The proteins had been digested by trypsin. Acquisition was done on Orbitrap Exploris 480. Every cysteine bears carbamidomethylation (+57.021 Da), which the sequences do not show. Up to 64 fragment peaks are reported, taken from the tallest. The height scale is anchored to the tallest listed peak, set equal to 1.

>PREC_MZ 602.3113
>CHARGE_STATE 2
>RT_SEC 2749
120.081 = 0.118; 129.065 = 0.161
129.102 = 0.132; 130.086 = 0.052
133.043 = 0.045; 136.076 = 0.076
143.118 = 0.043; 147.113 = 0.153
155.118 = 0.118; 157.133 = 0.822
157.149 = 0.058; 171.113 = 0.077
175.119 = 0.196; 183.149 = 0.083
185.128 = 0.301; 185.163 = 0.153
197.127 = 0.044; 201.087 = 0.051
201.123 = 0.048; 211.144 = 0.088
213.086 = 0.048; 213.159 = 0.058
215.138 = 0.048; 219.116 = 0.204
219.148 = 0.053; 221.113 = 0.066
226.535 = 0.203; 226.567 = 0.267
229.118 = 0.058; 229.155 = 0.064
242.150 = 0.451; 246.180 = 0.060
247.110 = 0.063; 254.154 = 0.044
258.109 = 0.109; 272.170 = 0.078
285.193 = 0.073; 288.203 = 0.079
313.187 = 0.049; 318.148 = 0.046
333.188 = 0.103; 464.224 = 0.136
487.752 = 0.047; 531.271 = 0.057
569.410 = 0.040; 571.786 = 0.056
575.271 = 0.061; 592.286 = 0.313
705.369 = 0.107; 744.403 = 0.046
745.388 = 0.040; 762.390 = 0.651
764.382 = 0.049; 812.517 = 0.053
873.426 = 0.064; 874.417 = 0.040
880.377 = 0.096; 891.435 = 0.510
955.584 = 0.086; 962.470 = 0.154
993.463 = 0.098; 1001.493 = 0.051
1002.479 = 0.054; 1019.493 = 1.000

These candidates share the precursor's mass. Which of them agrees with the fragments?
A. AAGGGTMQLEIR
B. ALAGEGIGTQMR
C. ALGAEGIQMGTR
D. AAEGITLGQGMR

Chosen: C (ALGAEGIQMGTR).

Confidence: 99%
Peak identities:
ion	m/z
internal GA	129.065
internal LG-CO	143.118
a2	157.133
internal LG	171.113
y1	175.119
b2	185.128
internal AE	201.087
b3	242.150
internal GAE	258.109
a4	285.193
b4	313.187
y3	333.188
y4	464.224
y5	592.286
y6	705.369
y7	762.390
y8-H2O	873.426
y8	891.435
y9	962.470
y10	1019.493